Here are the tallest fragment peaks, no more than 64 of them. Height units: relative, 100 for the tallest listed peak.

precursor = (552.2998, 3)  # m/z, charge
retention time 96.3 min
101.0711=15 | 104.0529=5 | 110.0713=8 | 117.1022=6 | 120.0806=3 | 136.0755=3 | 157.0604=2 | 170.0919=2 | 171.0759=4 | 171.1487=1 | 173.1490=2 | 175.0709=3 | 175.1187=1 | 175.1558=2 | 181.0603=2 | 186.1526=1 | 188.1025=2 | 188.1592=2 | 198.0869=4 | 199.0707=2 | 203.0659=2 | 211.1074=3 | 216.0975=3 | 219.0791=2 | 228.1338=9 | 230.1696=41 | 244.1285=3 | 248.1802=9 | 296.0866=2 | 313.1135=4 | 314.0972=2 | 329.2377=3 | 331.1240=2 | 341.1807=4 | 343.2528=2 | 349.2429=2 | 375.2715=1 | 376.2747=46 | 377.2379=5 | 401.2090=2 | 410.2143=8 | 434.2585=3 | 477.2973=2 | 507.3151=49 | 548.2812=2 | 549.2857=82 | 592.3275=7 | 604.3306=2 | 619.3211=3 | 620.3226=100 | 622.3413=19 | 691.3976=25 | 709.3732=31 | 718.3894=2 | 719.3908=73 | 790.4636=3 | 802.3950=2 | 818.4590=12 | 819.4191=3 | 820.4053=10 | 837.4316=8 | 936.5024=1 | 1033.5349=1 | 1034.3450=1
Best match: [TMT6plex]-FGDAVVQSDMK[TMT6plex]
How sure: 99%
Competing matches: none found
Modified residues: a TMT 6/10/11-plex tag on the N-terminus and a TMT 6/10/11-plex tag on K11; Molecular formula: C67[13C]8H121N15[15N]2O22S; Theoretical neutral mass: 1653.8802 Da; Bonds covered: 10 of 10; Observed mass: 1653.878 Da; Order not shown by the fragments: none
Fragment assignments:
101.0711  immonium Q
104.0529  immonium M
120.0806  immonium F
175.0709  internal-SD-CO
188.1025  internal-QS-CO
198.0869  internal-QS-H2O
203.0659  internal-SD
216.0975  internal-QS
228.1338  internal-VQ
230.1696  whole tag
313.1135  internal-QSD-H2O
331.1240  internal-QSD
349.2429  a1
376.2747  y1
377.2379  b1
410.2143  y5-H2O++
434.2585  b2
507.3151  y2
549.2857  b3
592.3275  a4
604.3306  y3-H2O
620.3226  b4
622.3413  y3
691.3976  a5
709.3732  y4
719.3908  b5
790.4636  a6
818.4590  b6
819.4191  y5-H2O
820.4053  y5-NH3
837.4316  y5
936.5024  y6

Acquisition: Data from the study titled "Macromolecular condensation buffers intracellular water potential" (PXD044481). Organism of origin: Mus musculus. Experimental condition: material: primary lung fibroblasts; tmt channels: control, hypoosmotic, hyperosmotic, low temperature, high temperature (duplicates) mixed in one run. Protease used: trypsin. How were the spectra acquired? On Q Exactive, using HCD.